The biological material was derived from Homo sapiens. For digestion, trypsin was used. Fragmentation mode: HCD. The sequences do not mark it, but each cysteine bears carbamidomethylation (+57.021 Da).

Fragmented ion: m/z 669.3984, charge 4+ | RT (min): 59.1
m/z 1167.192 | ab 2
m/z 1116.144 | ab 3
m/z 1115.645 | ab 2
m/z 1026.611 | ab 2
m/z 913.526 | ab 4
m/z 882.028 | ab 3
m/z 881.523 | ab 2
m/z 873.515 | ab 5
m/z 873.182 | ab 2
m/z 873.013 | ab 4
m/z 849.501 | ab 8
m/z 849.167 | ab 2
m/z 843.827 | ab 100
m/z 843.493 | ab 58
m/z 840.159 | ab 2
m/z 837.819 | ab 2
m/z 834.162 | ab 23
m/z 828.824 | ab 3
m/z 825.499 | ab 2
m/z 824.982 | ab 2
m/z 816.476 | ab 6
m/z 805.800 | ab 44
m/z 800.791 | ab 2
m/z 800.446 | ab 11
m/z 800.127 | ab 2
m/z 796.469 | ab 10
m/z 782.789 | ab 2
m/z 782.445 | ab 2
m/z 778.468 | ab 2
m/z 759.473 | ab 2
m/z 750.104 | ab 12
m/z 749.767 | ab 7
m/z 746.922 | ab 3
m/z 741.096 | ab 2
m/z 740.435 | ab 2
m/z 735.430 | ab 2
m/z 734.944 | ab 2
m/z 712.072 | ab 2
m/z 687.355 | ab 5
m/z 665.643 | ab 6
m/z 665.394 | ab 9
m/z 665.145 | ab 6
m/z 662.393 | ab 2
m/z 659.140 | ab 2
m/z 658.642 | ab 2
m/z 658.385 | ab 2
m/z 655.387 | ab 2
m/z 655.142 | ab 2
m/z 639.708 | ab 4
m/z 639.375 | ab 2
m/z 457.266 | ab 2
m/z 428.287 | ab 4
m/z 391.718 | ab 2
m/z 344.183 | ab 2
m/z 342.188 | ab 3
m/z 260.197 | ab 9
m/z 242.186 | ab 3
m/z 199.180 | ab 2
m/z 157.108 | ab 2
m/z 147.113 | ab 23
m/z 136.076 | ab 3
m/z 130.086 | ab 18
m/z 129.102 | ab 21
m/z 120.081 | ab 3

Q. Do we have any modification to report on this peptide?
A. The answer is no.

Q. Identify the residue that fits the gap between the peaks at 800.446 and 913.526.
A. Measured gap 113.080 versus residue mass 113.084: a match to leucine or isoleucine (L/I).

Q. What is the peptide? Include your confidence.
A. RGQPFTIILYFRAPVRAFLPALK
Match probability: 99%
Other candidates: -

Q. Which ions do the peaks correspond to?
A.
ion	m/z
immonium F	120.081
y1-18	129.102
y1-17	130.086
immonium Y	136.076
y1	147.113
y2-18	242.186
y2	260.197
b3	342.188
b6^2+	344.183
b7-18^2+	391.718
y4	428.287
b8^2+	457.266
b16^3+	639.375
b16^3+ iso1	639.708
prec-17^4+	665.145
prec-17^4+ iso1	665.394
prec-17^4+ iso2	665.643
b6	687.355
b18^3+	712.072
y13-17^2+	734.944
b12^2+	746.922
b19^3+	749.767
b19^3+ iso1	750.104
y7	759.473
y20^3+	778.468
b13^2+	782.445
b7	800.446
b21^3+	805.800
y14-17^2+	816.476
y14^2+	824.982
y22^3+	840.159
b22^3+	843.493
b22^3+ iso1	843.827
y15-17^2+	873.013
y15-17^2+ iso1	873.515
y15^2+	881.523
y15^2+ iso1	882.028
b8	913.526
b9	1026.611
b19-17^2+	1115.645
b19-17^2+ iso1	1116.144
y20^2+	1167.192

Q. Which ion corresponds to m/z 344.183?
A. m/z 344.183 is due to b6^2+, that is, the first 6 residues (RGQPFT), charge 2+.

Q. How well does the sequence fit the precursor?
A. Error in ppm: +0.4 (calculated m/z 669.3982).

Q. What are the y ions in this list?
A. y1, y2, y4, y7, y14, y15, y20 and y22.

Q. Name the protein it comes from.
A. Protein 4.2 (EPB42, P16452), residues 35 to 57.